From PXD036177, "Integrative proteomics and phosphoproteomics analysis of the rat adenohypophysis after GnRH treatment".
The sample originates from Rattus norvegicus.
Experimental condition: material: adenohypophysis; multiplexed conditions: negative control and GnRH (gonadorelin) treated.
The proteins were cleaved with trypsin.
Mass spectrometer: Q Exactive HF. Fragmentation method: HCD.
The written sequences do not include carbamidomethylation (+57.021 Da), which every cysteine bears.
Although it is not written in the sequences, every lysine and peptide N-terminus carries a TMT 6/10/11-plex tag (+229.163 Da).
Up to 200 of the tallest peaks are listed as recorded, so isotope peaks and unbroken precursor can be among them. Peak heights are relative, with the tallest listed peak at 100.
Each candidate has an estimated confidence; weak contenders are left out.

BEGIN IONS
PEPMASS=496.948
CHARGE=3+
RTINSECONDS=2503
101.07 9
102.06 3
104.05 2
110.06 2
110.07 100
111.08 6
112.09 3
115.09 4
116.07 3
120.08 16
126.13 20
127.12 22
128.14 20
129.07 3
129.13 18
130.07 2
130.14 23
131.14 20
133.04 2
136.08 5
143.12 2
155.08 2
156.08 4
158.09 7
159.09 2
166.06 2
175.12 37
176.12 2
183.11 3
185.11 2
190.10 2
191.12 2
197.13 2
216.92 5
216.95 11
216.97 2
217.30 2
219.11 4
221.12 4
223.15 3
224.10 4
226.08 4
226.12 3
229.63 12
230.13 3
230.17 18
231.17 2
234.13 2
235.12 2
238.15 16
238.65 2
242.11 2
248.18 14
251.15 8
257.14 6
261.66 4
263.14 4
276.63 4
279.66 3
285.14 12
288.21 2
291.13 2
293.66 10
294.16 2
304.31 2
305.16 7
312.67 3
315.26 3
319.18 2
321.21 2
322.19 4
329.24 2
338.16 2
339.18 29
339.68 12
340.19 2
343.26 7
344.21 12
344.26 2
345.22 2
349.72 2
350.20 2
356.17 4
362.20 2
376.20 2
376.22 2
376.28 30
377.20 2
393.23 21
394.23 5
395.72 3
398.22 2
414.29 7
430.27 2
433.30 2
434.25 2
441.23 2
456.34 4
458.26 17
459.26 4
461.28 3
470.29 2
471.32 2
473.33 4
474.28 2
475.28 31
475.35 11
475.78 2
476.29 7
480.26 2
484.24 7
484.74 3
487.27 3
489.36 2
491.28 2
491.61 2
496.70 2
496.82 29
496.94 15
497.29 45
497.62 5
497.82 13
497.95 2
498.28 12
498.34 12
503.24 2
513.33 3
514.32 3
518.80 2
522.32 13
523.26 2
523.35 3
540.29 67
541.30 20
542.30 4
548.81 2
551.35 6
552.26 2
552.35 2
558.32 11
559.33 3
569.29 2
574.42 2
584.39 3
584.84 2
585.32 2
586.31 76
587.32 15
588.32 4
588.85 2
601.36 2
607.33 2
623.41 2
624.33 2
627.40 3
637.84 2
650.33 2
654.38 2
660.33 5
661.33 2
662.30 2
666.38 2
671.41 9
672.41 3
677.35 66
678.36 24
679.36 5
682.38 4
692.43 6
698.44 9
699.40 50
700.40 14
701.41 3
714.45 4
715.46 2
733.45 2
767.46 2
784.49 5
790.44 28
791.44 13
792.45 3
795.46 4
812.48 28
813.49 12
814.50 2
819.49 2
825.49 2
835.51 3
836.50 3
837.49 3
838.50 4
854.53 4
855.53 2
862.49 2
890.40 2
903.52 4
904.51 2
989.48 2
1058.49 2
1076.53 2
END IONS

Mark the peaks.
y1 (175.12) | y2 (322.19) | y3 (393.23) | y4 (540.29) | y5 (677.35) | y5(2+) (339.18) | y6 (790.44) | y6(2+) (395.72) | y7 (903.52) | b1 (344.21) | b2 (458.26) | b3 (586.31) | b4 (699.40) | b5 (812.48) | b7(2+) (548.81) | y1-17 (158.09) | y2-17 (305.16) | y3-17 (376.20) | y5-17 (660.33) | b2-17 (441.23) | b3-17 (569.29) | b4-17 (682.38) | b5-17 (795.46) | a3 (558.32) | a5 (784.49) | int(FA-28) (191.12) | int(FA) (219.11) | int(LH-28) (223.15) | int(LH) (251.15) | int(HF-28) (257.14) | int(HF) (285.14) | int(HFA) (356.17) | int(LHF) (398.22) | int(HFAF) (503.24) | Q immonium (101.07) | H immonium (110.07) | R-17 immonium (112.09) | F immonium (120.08) | tag ion (230.17) | tag reporter (126.13) | tag reporter (127.12) | tag reporter (128.14) | tag reporter (129.13) | tag reporter (130.14) | tag reporter (131.14) | H immonium+i (111.08) | y1+i (176.12) | tag ion+i (231.17) | y5(2+)+i (339.68) | y5(2+)+2i (340.19) | b1+i (345.22) | y3+i (394.23) | b2+i (459.26) | y4+i (541.30) | y4+2i (542.30) | a3+i (559.33) | b3+i (587.32) | b3+2i (588.32) | y5-17+i (661.33) | y5+i (678.36) | y5+2i (679.36) | b4+i (700.40) | b4+2i (701.41) | y6+i (791.44) | y6+2i (792.45) | b5+i (813.49)

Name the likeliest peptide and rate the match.
NNQLLHFAFR [near certain, 99%]
Looks chimeric with: ILQGGVGIPHIR (3+, m/z 496.98): y2 (288.21) | b2 (456.34) | y4 (522.32) | y6 (692.43) | b5 (698.44) | b7 (854.53)